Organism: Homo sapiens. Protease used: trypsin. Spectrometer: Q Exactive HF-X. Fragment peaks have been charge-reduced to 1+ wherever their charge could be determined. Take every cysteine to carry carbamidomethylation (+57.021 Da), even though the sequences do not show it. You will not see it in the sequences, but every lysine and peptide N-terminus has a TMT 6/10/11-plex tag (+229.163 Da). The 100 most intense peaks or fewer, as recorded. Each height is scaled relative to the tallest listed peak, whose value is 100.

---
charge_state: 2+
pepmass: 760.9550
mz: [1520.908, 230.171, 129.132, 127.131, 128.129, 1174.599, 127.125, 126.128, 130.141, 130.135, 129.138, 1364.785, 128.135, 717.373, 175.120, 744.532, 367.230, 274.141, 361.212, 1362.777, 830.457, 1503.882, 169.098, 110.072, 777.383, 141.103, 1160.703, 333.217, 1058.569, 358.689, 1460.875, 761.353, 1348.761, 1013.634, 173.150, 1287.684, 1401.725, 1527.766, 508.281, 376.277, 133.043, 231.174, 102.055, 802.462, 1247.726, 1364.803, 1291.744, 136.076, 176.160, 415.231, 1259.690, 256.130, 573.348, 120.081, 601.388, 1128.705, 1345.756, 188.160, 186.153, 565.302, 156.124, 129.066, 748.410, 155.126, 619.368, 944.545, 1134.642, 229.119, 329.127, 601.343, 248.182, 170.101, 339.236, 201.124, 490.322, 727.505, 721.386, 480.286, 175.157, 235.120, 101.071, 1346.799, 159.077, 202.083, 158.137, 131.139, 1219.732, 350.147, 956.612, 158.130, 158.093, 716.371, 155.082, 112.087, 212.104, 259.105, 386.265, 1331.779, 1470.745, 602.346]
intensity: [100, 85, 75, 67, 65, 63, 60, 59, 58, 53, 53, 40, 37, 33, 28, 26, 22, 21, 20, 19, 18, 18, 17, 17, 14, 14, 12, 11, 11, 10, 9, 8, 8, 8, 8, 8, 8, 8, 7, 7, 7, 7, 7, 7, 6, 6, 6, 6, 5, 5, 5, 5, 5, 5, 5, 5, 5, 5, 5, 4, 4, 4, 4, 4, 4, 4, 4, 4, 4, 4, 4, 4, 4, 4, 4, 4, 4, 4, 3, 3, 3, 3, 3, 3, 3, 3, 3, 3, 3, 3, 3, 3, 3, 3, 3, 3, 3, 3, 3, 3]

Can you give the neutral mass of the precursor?
1519.895 Da, the result of (m/z minus 1.00728) times 2.

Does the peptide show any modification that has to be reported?
No, none to report.

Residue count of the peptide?
It contains 9 residues.

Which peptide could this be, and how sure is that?
MFGPDKLVR - high

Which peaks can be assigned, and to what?
175.120	y1
744.532	y4
956.612	y6
1013.634	y7
1160.703	y8
361.212	b1
508.281	b2
565.302	b3
777.383	b5
1134.642	b6
1247.726	b7
1346.799	b8
158.093	y1-NH3
727.505	y4-NH3
333.217	a1
480.286	a2
1219.732	a7
1520.908	prec
112.087	R-NH3 immonium
120.081	F immonium
230.171	whole tag
126.128	reporter
127.125	reporter
127.131	reporter
128.129	reporter
128.135	reporter
129.132	reporter
129.138	reporter
130.135	reporter
130.141	reporter
131.139	reporter
231.174	whole tag isotope

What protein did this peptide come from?
DNA repair protein XRCC1 (XRCC1, P18887), residues 110 to 118.

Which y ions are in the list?
y1, y4, y6, y7 and y8.

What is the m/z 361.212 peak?
Ion b1 is the peak at m/z 361.212: the first residue (M), charge 1+.

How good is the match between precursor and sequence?
Compared with the calculated m/z (760.9548), the error amounts to +0.3 ppm.